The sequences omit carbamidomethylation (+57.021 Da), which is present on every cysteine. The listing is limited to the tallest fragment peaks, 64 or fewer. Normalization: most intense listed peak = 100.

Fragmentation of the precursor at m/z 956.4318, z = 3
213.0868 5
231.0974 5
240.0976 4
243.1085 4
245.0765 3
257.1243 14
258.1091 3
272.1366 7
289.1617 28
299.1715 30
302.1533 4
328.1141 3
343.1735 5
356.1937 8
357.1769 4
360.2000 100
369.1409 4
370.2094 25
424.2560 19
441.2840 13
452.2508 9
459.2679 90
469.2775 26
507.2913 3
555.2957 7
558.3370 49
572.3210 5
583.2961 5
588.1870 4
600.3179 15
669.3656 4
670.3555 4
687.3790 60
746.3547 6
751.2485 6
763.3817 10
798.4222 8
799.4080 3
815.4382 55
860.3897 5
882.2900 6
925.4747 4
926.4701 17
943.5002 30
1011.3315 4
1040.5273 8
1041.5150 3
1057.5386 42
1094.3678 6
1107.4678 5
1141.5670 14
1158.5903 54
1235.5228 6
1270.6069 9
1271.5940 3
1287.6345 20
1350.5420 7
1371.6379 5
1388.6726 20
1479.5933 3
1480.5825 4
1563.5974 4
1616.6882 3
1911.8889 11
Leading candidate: LGQAVMYNDDQDETETNQQEVVANR
Confidence: 0.99
Formula: C116H183N35O48S
Bonds covered: 17 of 24
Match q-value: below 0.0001
Taxon: Sordaria macrospora
Precursor neutral mass: 2866.274 Da
Order not shown by the fragments: L1-Q3, N8-D10, Q11-E13, N24-R25
Peak annotations:
213.0868 → int ET-H2O
231.0974 → int ET
240.0976 → int QE-H2O
243.1085 → int NQ
245.0765 → int DE
257.1243 → int QQ
258.1091 → int QE
272.1366 → y2-NH3
289.1617 → y2
299.1715 → b3
302.1533 → int AVM
343.1735 → y3-NH3
356.1937 → int GQAV
357.1769 → int QEV
360.2000 → y3
370.2094 → b4
441.2840 → a5
452.2508 → b5-NH3
459.2679 → y4
469.2775 → b5
558.3370 → y5
572.3210 → a6
583.2961 → b6-NH3
600.3179 → b6
669.3656 → y6-H2O
670.3555 → y6-NH3
687.3790 → y6
746.3547 → b7-NH3
763.3817 → b7
815.4382 → y7
860.3897 → b8-NH3
926.4701 → y8-NH3
943.5002 → y8
1057.5386 → y9
1107.4678 → b10
1141.5670 → y10-NH3
1158.5903 → y10
1270.6069 → y11-NH3
1287.6345 → y11
1371.6379 → y12-NH3
1388.6726 → y12
1479.5933 → b13

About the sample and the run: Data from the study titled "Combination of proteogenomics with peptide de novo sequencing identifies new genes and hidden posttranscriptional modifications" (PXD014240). The material is from Sordaria macrospora. The sample: strain: R19027 (wild type); genotype: wild type; genome: PRJNA391581; material: mycelium; time: 7 days; medium: BMM liquid medium; method: trypsin digestion, pH 8. Proteins were subjected to digestion with trypsin.